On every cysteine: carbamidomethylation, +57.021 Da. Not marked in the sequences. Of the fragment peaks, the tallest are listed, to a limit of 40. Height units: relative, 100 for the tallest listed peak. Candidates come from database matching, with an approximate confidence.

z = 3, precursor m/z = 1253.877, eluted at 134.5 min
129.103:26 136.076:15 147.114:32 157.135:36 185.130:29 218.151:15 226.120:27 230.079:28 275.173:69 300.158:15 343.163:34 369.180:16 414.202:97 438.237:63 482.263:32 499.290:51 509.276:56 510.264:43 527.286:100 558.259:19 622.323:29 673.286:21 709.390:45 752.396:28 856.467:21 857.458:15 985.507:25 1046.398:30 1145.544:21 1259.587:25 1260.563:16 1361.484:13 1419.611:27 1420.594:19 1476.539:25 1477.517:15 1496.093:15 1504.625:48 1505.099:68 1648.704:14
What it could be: {"AIDNIPQPPSFEDEEDEGEDLCNCEFSLAYGAK": "very high, 99%"}
PTMs: only the fixed ones
Theoretical neutral mass: 3758.5876 Da
Explained intensity: 78%
Bond coverage: 16 of 32
Source protein: Elongation factor 3 (CEF3, P25997)
Residues: 414-446
Neutral mass: 3758.609 Da
Peaks accounted for: b5 = 527.286, b4 = 414.202, y3 = 275.173, y4 = 438.237, y5 = 509.276, a5 = 499.290, y26^2+ = 1504.625, y7 = 709.390, b5-17 = 510.264, a2 = 157.135, int. IDN = 343.163, y1 = 147.114, b2 = 185.130, int. DN = 230.079, b7 = 752.396, int. PQ = 226.120, y12 = 1419.611, y1-18 = 129.103, y11 = 1259.587, y9 = 985.507, int. PPSFED = 673.286, y10 = 1145.544, y8 = 856.467, int. PPSFE = 558.259, y2 = 218.151, immonium Y = 136.076, y26-17^2+ = 1496.093, b3 = 300.158

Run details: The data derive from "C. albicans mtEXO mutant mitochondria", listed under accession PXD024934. The biological material was derived from Candida albicans. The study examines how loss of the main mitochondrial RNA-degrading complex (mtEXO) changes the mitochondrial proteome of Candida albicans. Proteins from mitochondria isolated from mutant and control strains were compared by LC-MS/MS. The sample: material: isolated mitochondria; extract: FASP trypsin digest. Cleavage enzyme: trypsin. For these measurements the instrument was LTQ Orbitrap Elite and fragmentation was done by HCD.